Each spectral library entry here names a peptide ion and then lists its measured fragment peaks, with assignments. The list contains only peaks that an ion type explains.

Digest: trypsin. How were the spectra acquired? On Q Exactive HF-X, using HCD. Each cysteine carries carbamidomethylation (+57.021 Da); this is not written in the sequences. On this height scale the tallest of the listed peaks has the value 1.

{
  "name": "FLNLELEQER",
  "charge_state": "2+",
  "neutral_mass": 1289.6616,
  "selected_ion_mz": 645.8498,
  "peaks": [[120.083, 1.000, "immonium F"], [233.168, 0.238, "a2"], [261.163, 0.110, "b2"], [375.208, 0.102, "b3"], [561.273, 0.093, "y4"], [674.358, 0.132, "y5"], [803.402, 0.163, "y6"], [916.486, 0.087, "y7"], [1030.532, 0.207, "y8"]]
}
How sure: firm, 99%

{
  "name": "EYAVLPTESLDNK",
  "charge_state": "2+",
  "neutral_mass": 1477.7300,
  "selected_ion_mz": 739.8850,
  "peaks": [[129.104, 0.046, "y1-H2O"], [136.078, 0.109, "immonium Y"], [143.120, 0.127, "AV-CO internal"], [171.115, 0.126, "AV internal"], [185.167, 0.152, "VL-CO internal"], [213.163, 0.118, "VL internal"], [235.111, 0.048, "YA internal"], [261.159, 0.076, "y2"], [265.122, 0.291, "a2"], [275.106, 0.078, "b2-H2O"], [293.117, 0.203, "b2"], [334.181, 0.066, "YAV internal"], [346.145, 0.245, "b3-H2O"], [364.155, 0.426, "b3"], [376.189, 0.056, "y3"], [435.229, 0.083, "a4"], [445.215, 0.200, "b4-H2O"], [452.231, 0.076, "y8^2"], [463.225, 0.193, "b4"], [508.776, 0.045, "y9^2"], [528.273, 0.069, "PTESL internal"], [548.315, 0.045, "a5"], [576.309, 0.111, "b5"], [643.302, 0.101, "PTESLD internal"], [705.350, 0.076, "y6"], [806.397, 0.056, "y7"], [885.453, 0.061, "b8-H2O"], [886.433, 0.058, "y8-NH3"], [903.454, 1.000, "b8"], [1016.541, 0.382, "y9"], [1115.615, 0.106, "y10"], [1186.644, 0.114, "y11"]]
}
How sure: firm, 99%